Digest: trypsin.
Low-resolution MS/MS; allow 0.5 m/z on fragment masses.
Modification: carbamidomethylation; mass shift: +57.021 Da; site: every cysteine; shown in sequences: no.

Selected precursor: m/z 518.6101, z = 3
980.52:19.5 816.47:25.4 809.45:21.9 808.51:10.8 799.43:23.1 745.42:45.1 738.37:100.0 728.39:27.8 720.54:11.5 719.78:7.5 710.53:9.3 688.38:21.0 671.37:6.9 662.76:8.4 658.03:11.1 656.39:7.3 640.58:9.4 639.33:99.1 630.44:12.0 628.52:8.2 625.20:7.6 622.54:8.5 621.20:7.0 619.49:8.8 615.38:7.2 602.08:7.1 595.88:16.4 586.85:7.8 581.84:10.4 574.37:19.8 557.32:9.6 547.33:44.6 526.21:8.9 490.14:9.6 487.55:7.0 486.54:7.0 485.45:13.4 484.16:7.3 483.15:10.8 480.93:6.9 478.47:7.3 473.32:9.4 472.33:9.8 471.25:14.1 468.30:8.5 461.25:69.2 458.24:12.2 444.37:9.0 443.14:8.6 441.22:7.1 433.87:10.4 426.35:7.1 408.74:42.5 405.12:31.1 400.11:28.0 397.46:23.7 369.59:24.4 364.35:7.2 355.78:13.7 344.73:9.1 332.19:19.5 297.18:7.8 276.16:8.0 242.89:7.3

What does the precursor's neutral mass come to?
Evaluating 3 × (m/z − 1.00728) gives 1552.808 Da.

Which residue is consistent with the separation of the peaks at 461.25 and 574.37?
The interval measures 113.12 and matches leucine or isoleucine (L/I), residue mass 113.08.

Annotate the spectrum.
- y3, 332.19
- y4, 461.25
- y5, 574.37
- y6, 688.38
- y6++, 344.73
- y7, 745.42
- y8, 816.47
- y8++, 408.74
- y9++, 458.24
- b5, 526.21
- b6, 639.33
- b7, 738.37
- b8, 809.45
- b8++, 405.12
- b9++, 433.87
- b10, 980.52
- b11++, 547.33
- y5-NH3, 557.32
- y6-NH3, 671.37
- y7-NH3, 728.39
- y7-H2O++, 364.35
- y8-NH3, 799.43

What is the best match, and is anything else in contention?
- LPDAELVAGNLEANK (firm, 99%)

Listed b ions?
b5, b6, b7, b8, b9, b10 and b11.

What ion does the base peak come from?
It is b7 at m/z 738.37: the first 7 residues (LPDAELV), charge 1+.

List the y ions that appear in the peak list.
y3, y4, y5, y6, y7, y8 and y9.